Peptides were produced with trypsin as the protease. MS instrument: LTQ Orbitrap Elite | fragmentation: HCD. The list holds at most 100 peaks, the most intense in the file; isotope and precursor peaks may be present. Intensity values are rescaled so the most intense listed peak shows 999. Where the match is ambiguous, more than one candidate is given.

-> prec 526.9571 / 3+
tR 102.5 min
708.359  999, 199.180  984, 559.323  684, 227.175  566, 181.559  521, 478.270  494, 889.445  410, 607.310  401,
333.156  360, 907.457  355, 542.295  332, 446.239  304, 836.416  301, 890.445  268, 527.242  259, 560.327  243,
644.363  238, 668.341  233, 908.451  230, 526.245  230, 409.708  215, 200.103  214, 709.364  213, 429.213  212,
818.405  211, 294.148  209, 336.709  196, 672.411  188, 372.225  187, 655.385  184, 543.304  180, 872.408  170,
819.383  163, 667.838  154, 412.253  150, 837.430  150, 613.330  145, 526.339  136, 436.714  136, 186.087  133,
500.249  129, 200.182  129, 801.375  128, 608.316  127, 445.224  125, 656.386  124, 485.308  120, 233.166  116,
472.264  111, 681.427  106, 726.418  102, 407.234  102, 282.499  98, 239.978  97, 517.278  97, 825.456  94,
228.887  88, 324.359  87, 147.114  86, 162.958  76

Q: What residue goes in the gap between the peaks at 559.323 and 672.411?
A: Between the peaks lies a gap of 113.088, matching leucine or isoleucine (L/I), for which the residue mass is 113.084.

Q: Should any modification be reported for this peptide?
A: Yes, this peptide carries oxidation on M13.

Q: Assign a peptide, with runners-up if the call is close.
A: LLANFLAQTEALM[Oxidation]K
Probability: 0.99

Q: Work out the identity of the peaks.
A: [(147.114, "y1"), (186.087, "int(AN)"), (199.180, "a2"), (200.103, "int(AQ)"), (200.182, "a2 iso1"), (227.175, "b2"), (294.148, "y2"), (333.156, "int(ANF)"), (407.234, "y3"), (409.708, "y7-18^2"), (412.253, "b4"), (445.224, "y8-18^2"), (446.239, "int(LANF)"), (478.270, "y4"), (542.295, "b5-17"), (559.323, "b5"), (560.327, "b5 iso1"), (607.310, "y5"), (608.316, "y5 iso1"), (644.363, "y6-64"), (655.385, "b6-17"), (656.386, "b6-17 iso1"), (667.838, "y12-18^2"), (668.341, "y12-17^2"), (672.411, "b6"), (708.359, "y6"), (709.364, "y6 iso1"), (726.418, "b7-17"), (818.405, "y7-18"), (819.383, "y7-17"), (836.416, "y7"), (889.445, "y8-18"), (890.445, "y8-18 iso1"), (907.457, "y8")]